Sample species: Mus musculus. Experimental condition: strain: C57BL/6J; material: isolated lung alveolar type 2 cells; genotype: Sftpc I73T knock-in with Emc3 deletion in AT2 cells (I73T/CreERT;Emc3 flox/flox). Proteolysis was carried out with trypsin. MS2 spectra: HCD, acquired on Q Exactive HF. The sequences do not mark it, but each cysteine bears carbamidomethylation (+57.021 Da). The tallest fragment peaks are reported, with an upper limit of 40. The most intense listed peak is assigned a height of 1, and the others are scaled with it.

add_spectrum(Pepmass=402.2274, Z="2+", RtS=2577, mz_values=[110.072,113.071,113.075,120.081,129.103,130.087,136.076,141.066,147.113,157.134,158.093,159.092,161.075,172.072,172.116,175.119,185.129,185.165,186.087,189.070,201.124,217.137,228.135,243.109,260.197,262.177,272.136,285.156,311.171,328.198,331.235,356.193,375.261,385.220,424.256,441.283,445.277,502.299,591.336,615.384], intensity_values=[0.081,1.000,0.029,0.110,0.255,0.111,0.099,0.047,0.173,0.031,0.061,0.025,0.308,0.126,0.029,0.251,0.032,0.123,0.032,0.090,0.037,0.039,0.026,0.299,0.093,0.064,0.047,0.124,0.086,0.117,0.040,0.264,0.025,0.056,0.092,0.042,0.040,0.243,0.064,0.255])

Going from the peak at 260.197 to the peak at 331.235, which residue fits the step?
Observed 71.038, residue mass 71.037, matched to alanine (A).

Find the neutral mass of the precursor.
Applying (m/z − 1.00728) × 2 yields 802.440 Da.

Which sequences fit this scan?
GMLGNAIK, secure

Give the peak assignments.
129.103 [y1-18]; 130.087 [y1-17]; 147.113 [y1]; 161.075 [a2]; 189.070 [b2]; 243.109 [int. GNA]; 260.197 [y2]; 285.156 [int. LGN]; 331.235 [y3]; 356.193 [int. LGNA]; 445.277 [y4]; 502.299 [y5]; 615.384 [y6]

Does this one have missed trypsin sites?
Zero.

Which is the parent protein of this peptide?
Phospholipid hydroperoxide glutathione peroxidase GPX4 (Gpx4, O70325), residues 155 to 162; the same sequence is also encoded elsewhere (other genes: 1).

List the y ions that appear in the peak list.
y1, y2, y3, y4, y5 and y6.

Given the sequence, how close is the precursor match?
+3.9 ppm, based on a calculated m/z of 402.2258.